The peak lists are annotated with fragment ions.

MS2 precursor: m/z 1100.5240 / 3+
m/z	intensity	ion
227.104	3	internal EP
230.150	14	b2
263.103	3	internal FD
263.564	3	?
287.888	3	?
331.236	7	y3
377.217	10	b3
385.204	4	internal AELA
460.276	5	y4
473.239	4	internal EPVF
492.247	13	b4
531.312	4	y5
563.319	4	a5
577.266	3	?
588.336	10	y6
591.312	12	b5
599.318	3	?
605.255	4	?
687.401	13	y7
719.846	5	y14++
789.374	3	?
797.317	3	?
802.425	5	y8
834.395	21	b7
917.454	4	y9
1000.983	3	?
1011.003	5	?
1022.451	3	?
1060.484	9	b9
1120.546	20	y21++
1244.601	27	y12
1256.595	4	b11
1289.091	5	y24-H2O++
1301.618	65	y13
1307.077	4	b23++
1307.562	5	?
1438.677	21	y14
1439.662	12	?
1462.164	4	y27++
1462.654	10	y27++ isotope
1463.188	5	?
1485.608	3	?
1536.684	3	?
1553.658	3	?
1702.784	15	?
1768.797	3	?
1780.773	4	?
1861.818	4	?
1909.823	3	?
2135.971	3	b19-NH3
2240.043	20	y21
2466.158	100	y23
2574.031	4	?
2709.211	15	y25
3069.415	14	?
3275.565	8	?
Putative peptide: TKFDVNEPEPVFEESLHGPTEDDVGAELAK (confidence 99%)
PTMs: none
Precursor mass error: -0.5 ppm
Share of listed intensity explained: 79%
Precursor neutral mass: 3298.550 Da
Order taken from the database: T1-K2, N6-E7, P8-E9, P10-V11, F12-L16, P19-E21, L28-K30

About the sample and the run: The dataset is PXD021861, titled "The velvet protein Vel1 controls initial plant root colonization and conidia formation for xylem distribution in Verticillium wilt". The origin of the sample is Verticillium dahliae JR2. Recorded for this sample: strain: JR2; material: mycelium; medium: potato dextrose medium; time: 72 h growth; extract: GFP-Trap affinity pull-down. Protease for the digest: trypsin. Spectra from Q Exactive HF. Processing: isotope clusters collapsed and converted to charge 1; other peaks left as measured.